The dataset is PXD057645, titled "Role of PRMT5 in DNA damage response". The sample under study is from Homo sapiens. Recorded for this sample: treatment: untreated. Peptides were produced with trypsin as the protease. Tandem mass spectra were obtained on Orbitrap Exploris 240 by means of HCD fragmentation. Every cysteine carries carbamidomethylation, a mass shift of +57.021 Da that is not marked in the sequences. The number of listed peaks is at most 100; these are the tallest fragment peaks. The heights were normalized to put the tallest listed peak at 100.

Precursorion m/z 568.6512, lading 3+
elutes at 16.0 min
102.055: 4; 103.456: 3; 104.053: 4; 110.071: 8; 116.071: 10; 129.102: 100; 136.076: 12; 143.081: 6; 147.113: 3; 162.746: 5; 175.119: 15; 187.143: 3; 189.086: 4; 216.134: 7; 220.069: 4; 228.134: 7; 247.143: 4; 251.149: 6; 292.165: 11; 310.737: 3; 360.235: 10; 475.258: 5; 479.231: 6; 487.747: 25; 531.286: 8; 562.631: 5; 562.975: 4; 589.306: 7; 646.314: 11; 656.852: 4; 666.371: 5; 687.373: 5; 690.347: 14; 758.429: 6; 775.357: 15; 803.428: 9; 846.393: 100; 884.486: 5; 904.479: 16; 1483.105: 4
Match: STGKANKITITNDKGR
Certainty: 99%
Formula: C70H126N24O25; Error: -0.5 ppm; Explained intensity: 21%; Backbone bonds with an ion: 9 of 15; Residues the ladder does not order: S1-T2, G3-K7, K14-G15
Peak annotations: {"y1": 175.119, "b2": 189.086, "y3": 360.235, "y4": 475.258, "p-NH3^3": 562.975, "y5": 589.306, "b7": 687.373, "y6": 690.347, "y14^2": 758.429, "y7": 803.428, "b9-NH3": 884.486, "y8": 904.479}